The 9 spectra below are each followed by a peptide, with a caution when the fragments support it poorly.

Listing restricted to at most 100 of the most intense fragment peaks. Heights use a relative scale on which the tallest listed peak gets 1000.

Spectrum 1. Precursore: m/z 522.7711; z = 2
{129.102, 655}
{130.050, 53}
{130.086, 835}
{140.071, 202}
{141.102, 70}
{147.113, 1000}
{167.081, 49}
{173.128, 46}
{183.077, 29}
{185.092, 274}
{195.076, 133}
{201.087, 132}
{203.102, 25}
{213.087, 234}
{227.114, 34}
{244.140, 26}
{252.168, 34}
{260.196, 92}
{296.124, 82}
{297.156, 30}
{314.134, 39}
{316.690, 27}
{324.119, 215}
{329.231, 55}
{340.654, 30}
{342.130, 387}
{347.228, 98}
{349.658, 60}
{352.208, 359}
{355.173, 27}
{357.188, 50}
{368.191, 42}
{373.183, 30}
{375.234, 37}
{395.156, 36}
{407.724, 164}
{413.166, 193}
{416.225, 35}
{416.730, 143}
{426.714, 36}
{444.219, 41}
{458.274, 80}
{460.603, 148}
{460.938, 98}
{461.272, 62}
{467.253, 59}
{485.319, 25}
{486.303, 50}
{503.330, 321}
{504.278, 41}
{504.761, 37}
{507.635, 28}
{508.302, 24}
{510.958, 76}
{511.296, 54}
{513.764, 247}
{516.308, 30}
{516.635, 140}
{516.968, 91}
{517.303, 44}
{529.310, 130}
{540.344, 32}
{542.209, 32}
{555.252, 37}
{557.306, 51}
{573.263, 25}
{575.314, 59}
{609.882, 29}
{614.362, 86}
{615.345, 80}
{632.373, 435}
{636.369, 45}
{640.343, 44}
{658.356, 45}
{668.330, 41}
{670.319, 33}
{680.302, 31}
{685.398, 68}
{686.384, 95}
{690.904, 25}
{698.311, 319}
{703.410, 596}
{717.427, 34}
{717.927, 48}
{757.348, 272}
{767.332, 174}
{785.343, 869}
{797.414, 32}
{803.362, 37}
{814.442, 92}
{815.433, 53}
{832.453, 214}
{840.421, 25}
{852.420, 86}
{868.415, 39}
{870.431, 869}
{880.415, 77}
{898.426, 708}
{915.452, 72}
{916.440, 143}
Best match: E[Dehydrated]TEAERSIK - 0.80; ET[Dehydrated]EAERSIK - 0.10
Taxon: Trichoplusia ni
Peak assignments (top candidate): 147.113 (y_1) | 260.196 (y_2) | 347.228 (y_3) | 503.330 (y_4) | 252.168 (y_4 2+) | 632.373 (y_5) | 316.690 (y_5 2+) | 703.410 (y_6) | 352.208 (y_6 2+) | 832.453 (y_7) | 416.730 (y_7 2+) | 467.253 (y_8 2+) | 213.087 (b_2) | 342.130 (b_3) | 413.166 (b_4) | 542.209 (b_5) | 698.311 (b_6) | 349.658 (b_6 2+) | 785.343 (b_7) | 898.426 (b_8) | 129.102 (y_1-H2O) | 130.086 (y_1-NH3) | 485.319 (y_4-H2O) | 486.303 (y_4-NH3) | 614.362 (y_5-H2O) | 615.345 (y_5-NH3) | 685.398 (y_6-H2O) | 686.384 (y_6-NH3) | 814.442 (y_7-H2O) | 815.433 (y_7-NH3) | 407.724 (y_7-H2O 2+) | 195.076 (b_2-H2O) | 324.119 (b_3-H2O) | 395.156 (b_4-H2O) | 680.302 (b_6-H2O) | 340.654 (b_6-H2O 2+) | 767.332 (b_7-H2O) | 880.415 (b_8-H2O) | 185.092 (a_2) | 314.134 (a_3) | 670.319 (a_6) | 757.348 (a_7) | 870.431 (a_8) | 513.764 (precursor-H2O 2+) | 183.077 (internal EA-H2O) | 201.087 (internal EA) | 244.140 (internal RS) | 355.173 (internal ERS-H2O) | 357.188 (internal AER) | 373.183 (internal ERS) | 444.219 (internal AERS)

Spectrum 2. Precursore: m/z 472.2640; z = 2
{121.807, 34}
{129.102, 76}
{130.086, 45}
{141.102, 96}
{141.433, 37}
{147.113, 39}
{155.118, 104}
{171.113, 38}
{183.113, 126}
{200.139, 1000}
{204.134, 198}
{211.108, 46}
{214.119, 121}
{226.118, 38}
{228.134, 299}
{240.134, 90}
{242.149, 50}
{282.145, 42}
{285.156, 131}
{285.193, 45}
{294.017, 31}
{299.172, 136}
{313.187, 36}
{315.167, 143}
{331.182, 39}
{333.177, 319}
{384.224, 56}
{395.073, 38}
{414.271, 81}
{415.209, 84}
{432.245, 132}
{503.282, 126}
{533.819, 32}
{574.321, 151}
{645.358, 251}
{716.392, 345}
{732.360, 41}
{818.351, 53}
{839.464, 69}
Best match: NLAAAAVE[Carbamidomethyl]K - 0.35; NIAAAAVE[Carbamidomethyl]K - 0.35
Peak assignments (top candidate): 147.113 (y_1) | 333.177 (y_2) | 432.245 (y_3) | 503.282 (y_4) | 574.321 (y_5) | 645.358 (y_6) | 716.392 (y_7) | 228.134 (b_2) | 299.172 (b_3) | 129.102 (y_1-H2O) | 130.086 (y_1-NH3) | 315.167 (y_2-H2O) | 211.108 (b_2-NH3) | 282.145 (b_3-NH3) | 200.139 (a_2) | 171.113 (internal AV) | 214.119 (internal AAA) | 242.149 (internal AAV) | 285.156 (internal AAAA) | 313.187 (internal AAAV)

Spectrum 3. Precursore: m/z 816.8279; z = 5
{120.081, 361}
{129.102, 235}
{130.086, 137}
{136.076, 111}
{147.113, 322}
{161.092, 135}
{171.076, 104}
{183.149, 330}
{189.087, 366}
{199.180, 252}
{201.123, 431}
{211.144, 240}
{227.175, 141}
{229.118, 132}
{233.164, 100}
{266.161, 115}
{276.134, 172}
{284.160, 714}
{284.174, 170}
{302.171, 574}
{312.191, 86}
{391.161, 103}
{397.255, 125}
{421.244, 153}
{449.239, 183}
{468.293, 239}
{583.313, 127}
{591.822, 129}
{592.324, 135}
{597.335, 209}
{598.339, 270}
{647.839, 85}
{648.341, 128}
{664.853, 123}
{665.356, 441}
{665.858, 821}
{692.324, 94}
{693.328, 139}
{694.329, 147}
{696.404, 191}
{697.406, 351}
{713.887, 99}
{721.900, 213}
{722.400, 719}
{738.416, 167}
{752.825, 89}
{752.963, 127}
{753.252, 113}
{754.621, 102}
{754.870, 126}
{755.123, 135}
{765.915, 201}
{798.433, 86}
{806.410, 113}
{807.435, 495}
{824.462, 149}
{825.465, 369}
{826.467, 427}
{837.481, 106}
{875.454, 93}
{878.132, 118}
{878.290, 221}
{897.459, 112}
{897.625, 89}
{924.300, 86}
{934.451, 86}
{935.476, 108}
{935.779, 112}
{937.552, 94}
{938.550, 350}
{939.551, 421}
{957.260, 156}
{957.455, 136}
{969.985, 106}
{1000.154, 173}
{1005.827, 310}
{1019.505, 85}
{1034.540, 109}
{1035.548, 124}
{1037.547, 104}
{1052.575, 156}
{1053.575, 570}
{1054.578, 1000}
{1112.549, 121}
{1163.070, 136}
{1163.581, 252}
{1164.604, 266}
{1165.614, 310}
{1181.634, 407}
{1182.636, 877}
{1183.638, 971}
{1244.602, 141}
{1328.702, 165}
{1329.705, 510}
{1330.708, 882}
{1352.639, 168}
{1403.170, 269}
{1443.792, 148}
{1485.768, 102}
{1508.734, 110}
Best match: ILPGVISVGAGVPLTSEYTSVVYYHDDRPRWQEVFK with an M+2 precursor - 0.90
Bonds covered: 9 of 35 | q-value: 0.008 | Taxon: Trichoplusia ni
Peak assignments: 147.113 (y_1) | 1019.505 (y_15 2+) | 1112.549 (y_17 2+) | 1163.070 (y_18 2+) | 1244.602 (y_19 2+) | 1352.639 (y_21 2+) | 1403.170 (y_22 2+) | 935.779 (y_22 3+) | 1005.827 (y_24 3+) | 227.175 (b_2) | 129.102 (y_1-H2O) | 130.086 (y_1-NH3) | 199.180 (a_2) | 120.081 (imm F) | 136.076 (imm Y) | 1163.581 (y_18 2+ 13C)

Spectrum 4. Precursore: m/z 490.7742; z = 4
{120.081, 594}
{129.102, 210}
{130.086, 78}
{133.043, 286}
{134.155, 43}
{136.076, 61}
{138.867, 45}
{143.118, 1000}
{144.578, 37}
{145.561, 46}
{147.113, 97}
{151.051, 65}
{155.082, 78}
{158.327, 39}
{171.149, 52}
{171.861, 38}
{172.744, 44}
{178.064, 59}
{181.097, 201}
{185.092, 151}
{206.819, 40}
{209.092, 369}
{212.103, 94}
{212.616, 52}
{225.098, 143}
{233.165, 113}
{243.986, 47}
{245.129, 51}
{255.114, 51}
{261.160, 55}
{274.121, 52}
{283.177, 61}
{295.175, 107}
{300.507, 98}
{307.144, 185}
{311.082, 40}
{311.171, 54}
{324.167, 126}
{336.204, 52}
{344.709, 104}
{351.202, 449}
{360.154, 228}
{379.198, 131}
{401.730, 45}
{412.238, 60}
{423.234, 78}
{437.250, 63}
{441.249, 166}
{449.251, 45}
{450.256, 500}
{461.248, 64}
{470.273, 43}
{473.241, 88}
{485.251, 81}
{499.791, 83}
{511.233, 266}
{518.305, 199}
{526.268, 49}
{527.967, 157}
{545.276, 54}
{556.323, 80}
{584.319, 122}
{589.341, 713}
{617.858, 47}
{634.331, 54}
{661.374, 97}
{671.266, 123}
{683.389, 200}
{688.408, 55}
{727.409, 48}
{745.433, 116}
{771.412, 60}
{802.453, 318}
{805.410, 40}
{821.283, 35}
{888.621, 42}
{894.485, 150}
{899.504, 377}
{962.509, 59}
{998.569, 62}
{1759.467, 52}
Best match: [Glu->pyro-Glu]-EPGIFISHVVPGGVAARSGK - 0.60
Peak assignments: 147.113 (y_1) | 518.305 (y_5) | 589.341 (y_6) | 295.175 (y_6 2+) | 688.408 (y_7) | 344.709 (y_7 2+) | 745.433 (y_8) | 802.453 (y_9) | 401.730 (y_9 2+) | 899.504 (y_10) | 450.256 (y_10 2+) | 300.507 (y_10 3+) | 998.569 (y_11) | 499.791 (y_11 2+) | 617.858 (y_13 2+) | 412.238 (y_13 3+) | 661.374 (y_14 2+) | 441.249 (y_14 3+) | 527.967 (y_16 3+) | 209.092 (b_2) | 379.198 (b_4) | 526.268 (b_5) | 962.509 (b_9) | 129.102 (y_1-H2O) | 130.086 (y_1-NH3) | 181.097 (a_2) | 351.202 (a_4) | 155.082 (internal PG) | 212.103 (internal PGG) | 225.098 (internal SH) | 233.165 (internal IF-CO) | 261.160 (internal IF) | 311.171 (internal VPGG) | 324.167 (internal SHV) | 336.204 (internal HVV) | 423.234 (internal SHVV) | 437.250 (internal ISHV) | 485.251 (internal FISH) | 120.081 (imm F)

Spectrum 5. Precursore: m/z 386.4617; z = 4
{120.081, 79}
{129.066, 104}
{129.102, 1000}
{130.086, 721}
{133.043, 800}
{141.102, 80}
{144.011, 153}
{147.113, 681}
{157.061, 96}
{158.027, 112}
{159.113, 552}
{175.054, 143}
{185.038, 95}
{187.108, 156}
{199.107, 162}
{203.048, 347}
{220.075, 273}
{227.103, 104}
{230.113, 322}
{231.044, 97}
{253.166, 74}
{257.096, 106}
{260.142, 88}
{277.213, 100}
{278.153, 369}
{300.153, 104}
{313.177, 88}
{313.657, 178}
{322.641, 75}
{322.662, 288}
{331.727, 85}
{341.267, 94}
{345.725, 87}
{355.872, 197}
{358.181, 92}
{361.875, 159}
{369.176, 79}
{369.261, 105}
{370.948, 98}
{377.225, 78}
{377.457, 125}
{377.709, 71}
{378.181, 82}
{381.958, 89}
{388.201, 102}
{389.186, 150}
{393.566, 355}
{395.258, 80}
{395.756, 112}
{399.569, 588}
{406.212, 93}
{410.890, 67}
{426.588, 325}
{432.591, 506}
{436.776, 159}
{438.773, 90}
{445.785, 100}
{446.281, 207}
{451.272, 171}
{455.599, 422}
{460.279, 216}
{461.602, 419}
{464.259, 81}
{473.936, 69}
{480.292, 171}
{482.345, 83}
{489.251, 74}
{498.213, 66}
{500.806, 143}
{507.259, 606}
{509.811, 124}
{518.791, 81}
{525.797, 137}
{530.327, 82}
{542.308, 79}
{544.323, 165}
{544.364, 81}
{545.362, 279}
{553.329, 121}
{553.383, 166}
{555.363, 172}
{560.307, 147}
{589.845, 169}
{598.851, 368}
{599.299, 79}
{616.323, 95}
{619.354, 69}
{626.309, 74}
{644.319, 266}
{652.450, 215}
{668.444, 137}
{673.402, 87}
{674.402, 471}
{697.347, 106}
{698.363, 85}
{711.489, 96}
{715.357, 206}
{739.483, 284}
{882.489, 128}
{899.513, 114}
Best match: C[Carbamidomethyl]SVIRVIAHTQMK - 0.99
Bonds covered: 11 of 12 | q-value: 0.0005 | Taxon: Trichoplusia ni | Cleavage: one end was not made by the enzyme
Peak assignments: 147.113 (y_1) | 278.153 (y_2) | 406.212 (y_3) | 507.259 (y_4) | 644.319 (y_5) | 322.662 (y_5 2+) | 715.357 (y_6) | 358.181 (y_6 2+) | 464.259 (y_8 2+) | 542.308 (y_9 2+) | 361.875 (y_9 3+) | 598.851 (y_10 2+) | 399.569 (y_10 3+) | 432.591 (y_11 3+) | 461.602 (y_12 3+) | 616.323 (b_5) | 899.513 (b_8) | 518.791 (b_9 2+) | 129.102 (y_1-H2O) | 130.086 (y_1-NH3) | 260.142 (y_2-H2O) | 388.201 (y_3-H2O) | 389.186 (y_3-NH3) | 489.251 (y_4-H2O) | 626.309 (y_5-H2O) | 313.657 (y_5-H2O 2+) | 697.347 (y_6-H2O) | 589.845 (y_10-H2O 2+) | 599.299 (b_5-NH3) | 300.153 (b_5-NH3 2+) | 698.363 (b_6-NH3) | 882.489 (b_8-NH3) | 560.307 (b_10-H2O 2+) | 133.043 (a_1) | 220.075 (a_2) | 381.958 (precursor-H2O 4+) | 159.113 (internal SV-CO) | 187.108 (internal SV) | 230.113 (internal TQ) | 369.261 (internal VIR) | 482.345 (internal IRVI) | 498.213 (internal HTQM)

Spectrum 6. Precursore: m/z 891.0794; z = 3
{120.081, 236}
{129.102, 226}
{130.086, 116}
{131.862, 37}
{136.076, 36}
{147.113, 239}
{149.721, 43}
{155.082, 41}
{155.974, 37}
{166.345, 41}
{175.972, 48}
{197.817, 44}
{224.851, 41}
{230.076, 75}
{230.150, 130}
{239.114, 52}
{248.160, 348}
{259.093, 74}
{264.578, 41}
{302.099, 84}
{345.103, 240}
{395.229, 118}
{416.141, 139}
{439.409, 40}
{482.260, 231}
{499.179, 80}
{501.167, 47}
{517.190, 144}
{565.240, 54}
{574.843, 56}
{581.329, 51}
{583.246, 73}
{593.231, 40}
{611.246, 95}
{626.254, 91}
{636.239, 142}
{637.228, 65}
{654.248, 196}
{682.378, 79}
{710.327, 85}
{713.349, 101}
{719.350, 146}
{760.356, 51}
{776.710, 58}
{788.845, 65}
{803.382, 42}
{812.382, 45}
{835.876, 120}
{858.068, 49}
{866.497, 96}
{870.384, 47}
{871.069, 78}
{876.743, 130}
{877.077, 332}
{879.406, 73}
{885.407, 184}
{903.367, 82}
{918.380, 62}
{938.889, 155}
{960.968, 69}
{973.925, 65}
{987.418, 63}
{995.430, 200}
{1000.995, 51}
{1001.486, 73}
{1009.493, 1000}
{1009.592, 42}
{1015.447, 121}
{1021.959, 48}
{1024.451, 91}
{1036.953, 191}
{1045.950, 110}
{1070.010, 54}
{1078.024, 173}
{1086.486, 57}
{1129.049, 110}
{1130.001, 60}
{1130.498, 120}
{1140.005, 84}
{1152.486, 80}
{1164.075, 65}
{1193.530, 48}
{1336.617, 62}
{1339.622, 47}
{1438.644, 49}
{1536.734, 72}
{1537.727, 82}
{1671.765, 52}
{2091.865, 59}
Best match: [Carbamyl]-GEDATHPAC[Carbamidomethyl]QRFYNDALTVSFTK - 0.85
Bonds covered: 14 of 22 | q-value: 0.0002 | Taxon: Trichoplusia ni
Peak assignments: 147.113 (y_1) | 248.160 (y_2) | 395.229 (y_3) | 482.260 (y_4) | 581.329 (y_5) | 682.378 (y_6) | 866.497 (y_8) | 960.968 (y_16 2+) | 1009.493 (y_17 2+) | 1078.024 (y_18 2+) | 1164.075 (y_20 2+) | 230.076 (b_2) | 345.103 (b_3) | 416.141 (b_4) | 517.190 (b_5) | 654.248 (b_6) | 903.367 (b_15 2+) | 938.889 (b_16 2+) | 995.430 (b_17 2+) | 1045.950 (b_18 2+) | 129.102 (y_1-H2O) | 130.086 (y_1-NH3) | 230.150 (y_2-H2O) | 499.179 (b_5-H2O) | 636.239 (b_6-H2O) | 1036.953 (b_18-H2O 2+) | 1086.486 (b_19-H2O 2+) | 1130.001 (b_20-H2O 2+) | 1130.498 (b_20-NH3 2+) | 626.254 (a_6) | 885.407 (precursor-NH3 3+) | 239.114 (internal TH) | 760.356 (internal PAC[Carbamidomethyl]QRF) | 120.081 (imm F) | 136.076 (imm Y)

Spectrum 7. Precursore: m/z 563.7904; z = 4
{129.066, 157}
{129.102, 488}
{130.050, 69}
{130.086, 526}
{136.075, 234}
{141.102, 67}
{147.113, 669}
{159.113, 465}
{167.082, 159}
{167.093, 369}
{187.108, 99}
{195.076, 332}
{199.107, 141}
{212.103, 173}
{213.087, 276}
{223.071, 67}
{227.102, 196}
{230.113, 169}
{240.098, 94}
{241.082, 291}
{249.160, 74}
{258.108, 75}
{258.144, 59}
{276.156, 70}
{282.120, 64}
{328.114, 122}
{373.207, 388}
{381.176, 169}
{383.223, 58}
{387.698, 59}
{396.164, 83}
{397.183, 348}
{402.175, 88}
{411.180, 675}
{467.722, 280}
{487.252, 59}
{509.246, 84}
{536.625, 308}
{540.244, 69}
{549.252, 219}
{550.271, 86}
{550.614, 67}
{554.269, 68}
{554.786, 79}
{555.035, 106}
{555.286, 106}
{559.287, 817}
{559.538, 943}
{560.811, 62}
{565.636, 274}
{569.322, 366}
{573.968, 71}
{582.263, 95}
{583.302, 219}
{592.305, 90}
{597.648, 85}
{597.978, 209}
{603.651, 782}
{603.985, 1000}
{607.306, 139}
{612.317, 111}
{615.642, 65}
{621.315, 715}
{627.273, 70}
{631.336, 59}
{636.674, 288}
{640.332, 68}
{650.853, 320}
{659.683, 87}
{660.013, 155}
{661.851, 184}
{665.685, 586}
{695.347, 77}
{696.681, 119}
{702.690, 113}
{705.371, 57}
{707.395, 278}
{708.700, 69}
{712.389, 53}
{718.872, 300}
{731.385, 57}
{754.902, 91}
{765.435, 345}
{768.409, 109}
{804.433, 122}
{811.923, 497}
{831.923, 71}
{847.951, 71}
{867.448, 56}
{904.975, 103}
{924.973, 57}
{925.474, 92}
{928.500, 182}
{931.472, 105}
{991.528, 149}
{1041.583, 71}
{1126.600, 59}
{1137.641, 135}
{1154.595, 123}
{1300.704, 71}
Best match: QESVNSH[Carbamidomethyl]IYPAIRNVNPEK - 0.90
Bonds covered: 13 of 18 | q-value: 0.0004 | Taxon: Trichoplusia ni
Peak assignments: 147.113 (y_1) | 276.156 (y_2) | 373.207 (y_3) | 187.108 (y_3 2+) | 487.252 (y_4) | 1137.641 (y_10) | 569.322 (y_10 2+) | 1300.704 (y_11) | 650.853 (y_11 2+) | 707.395 (y_12 2+) | 804.433 (y_13 2+) | 536.625 (y_13 3+) | 847.951 (y_14 2+) | 565.636 (y_14 3+) | 904.975 (y_15 2+) | 603.651 (y_15 3+) | 636.674 (y_16 3+) | 665.685 (y_17 3+) | 708.700 (y_18 3+) | 258.108 (b_2) | 702.690 (b_18 3+) | 129.102 (y_1-H2O) | 130.086 (y_1-NH3) | 258.144 (y_2-H2O) | 560.811 (y_10-NH3 2+) | 240.098 (b_2-H2O) | 241.082 (b_2-NH3) | 328.114 (b_3-NH3) | 540.244 (b_5-H2O) | 627.273 (b_6-H2O) | 411.180 (b_7-H2O 2+) | 467.722 (b_8-H2O 2+) | 549.252 (b_9-H2O 2+) | 931.472 (b_16-H2O 2+) | 230.113 (a_2) | 559.287 (precursor-H2O 4+) | 559.538 (precursor-NH3 4+) | 199.107 (internal PE-CO) | 212.103 (internal NP) | 227.102 (internal PE) | 282.120 (internal SH[Carbamidomethyl]) | 396.164 (internal NSH[Carbamidomethyl]) | 509.246 (internal NSH[Carbamidomethyl]I) | 136.075 (imm Y) | 603.985 (y_15 3+ 13C)

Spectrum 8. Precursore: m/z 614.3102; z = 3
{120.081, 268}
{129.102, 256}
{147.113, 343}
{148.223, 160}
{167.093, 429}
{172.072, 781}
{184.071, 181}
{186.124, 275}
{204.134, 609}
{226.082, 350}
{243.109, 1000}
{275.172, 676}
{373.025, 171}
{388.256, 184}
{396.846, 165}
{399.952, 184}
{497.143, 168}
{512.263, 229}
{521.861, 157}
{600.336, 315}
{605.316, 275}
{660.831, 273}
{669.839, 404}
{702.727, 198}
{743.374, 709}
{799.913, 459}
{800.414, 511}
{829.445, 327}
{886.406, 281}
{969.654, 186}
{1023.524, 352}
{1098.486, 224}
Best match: NGALFESVH[Carbamidomethyl]GTAPDIAGK - 0.75
Peak assignments: 147.113 (y_1) | 204.134 (y_2) | 275.172 (y_3) | 388.256 (y_4) | 600.336 (y_6) | 829.445 (y_9) | 1023.524 (y_10) | 512.263 (y_10 2+) | 605.316 (y_12 2+) | 669.839 (y_13 2+) | 743.374 (y_14 2+) | 799.913 (y_15 2+) | 172.072 (b_2) | 243.109 (b_3) | 129.102 (y_1-H2O) | 186.124 (y_2-H2O) | 226.082 (b_3-NH3) | 120.081 (imm F) | 800.414 (y_15 2+ 13C)

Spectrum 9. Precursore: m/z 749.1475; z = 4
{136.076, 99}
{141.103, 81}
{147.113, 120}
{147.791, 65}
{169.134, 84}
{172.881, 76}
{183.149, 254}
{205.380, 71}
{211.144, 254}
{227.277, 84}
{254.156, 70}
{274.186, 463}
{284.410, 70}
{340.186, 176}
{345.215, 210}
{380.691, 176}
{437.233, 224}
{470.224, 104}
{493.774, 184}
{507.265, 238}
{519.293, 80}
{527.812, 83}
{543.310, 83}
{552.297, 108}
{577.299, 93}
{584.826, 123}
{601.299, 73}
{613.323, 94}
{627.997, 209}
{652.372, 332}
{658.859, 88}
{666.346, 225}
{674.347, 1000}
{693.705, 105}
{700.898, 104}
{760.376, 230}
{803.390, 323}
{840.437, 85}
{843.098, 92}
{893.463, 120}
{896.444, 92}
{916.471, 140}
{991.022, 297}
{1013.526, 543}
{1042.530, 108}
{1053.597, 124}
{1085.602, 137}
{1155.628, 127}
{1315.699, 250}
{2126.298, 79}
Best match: [Carbamidomethyl]-KPQPDHILVTEPKDEPVPLEPTSDVR - 0.20; KPQPDH[Carbamidomethyl]ILVTEPKDEPVPLEPTSDVR - 0.10
Peak assignments (top candidate): 274.186 (y_2) | 577.299 (y_5) | 674.347 (y_6) | 803.390 (y_7) | 916.471 (y_8) | 1013.526 (y_9) | 507.265 (y_9 2+) | 760.376 (b_6) | 380.691 (b_6 2+) | 437.233 (b_7 2+) | 493.774 (b_8 2+) | 1085.602 (b_9) | 543.310 (b_9 2+) | 1315.699 (b_11) | 627.997 (b_16 3+) | 991.022 (b_17 2+) | 584.826 (b_10-H2O 2+) | 183.149 (internal PL-CO) | 211.144 (internal PL) | 340.186 (internal PLE) | 470.224 (internal EPKD) | 666.346 (internal PKDEPV)

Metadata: The sample was sourced from Trichoplusia ni. Recorded for this sample: strain: High Five cells; material: purified recombinant human UBR4/KCMF1/CALM1 complex with copurified insect proteins; extract: HisTrap affinity and size-exclusion purification. Digestion protease: trypsin. Acquisition: HCD on Orbitrap Exploris 480.